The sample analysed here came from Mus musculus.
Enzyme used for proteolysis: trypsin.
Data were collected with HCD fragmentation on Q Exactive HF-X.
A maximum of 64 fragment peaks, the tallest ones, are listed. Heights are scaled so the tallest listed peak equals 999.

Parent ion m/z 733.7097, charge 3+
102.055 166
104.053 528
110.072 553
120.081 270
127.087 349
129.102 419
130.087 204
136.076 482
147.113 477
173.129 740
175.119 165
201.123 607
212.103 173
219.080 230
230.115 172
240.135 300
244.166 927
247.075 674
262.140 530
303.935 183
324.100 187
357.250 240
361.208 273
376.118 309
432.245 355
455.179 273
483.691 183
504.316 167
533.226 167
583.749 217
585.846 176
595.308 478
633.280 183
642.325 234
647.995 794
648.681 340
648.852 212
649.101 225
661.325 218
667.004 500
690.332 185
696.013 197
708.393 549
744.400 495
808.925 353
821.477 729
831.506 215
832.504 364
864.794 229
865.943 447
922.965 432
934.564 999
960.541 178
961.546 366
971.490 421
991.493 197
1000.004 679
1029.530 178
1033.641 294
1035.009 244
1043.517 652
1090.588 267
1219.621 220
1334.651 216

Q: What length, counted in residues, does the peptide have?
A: 20 residues long.

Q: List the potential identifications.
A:
1. LSGPNNEAMDHVIILYAVDK (prob. 0.99)

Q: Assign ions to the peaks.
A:
m/z 102.055: imm(E)
m/z 104.053: imm(M)
m/z 110.072: imm(H)
m/z 129.102: y1-H2O
m/z 130.087: y1-NH3
m/z 136.076: imm(Y)
m/z 147.113: y1
m/z 173.129: a2
m/z 201.123: b2
m/z 212.103: int PN
m/z 219.080: int MD-CO
m/z 240.135: b3-H2O
m/z 247.075: int MD
m/z 262.140: y2
m/z 361.208: y3
m/z 432.245: y4
m/z 583.749: b11^2
m/z 585.846: y10^2
m/z 595.308: y5
m/z 633.280: b12^2
m/z 647.995: y17^3
m/z 667.004: y18^3
m/z 696.013: y19^3
m/z 708.393: y6
m/z 744.400: y13^2
m/z 808.925: y14^2
m/z 821.477: y7
m/z 865.943: y15^2
m/z 922.965: y16^2
m/z 934.564: y8
m/z 971.490: y17^2
m/z 991.493: y18-NH3^2
m/z 1000.004: y18^2
m/z 1035.009: y19-NH3^2
m/z 1043.517: y19^2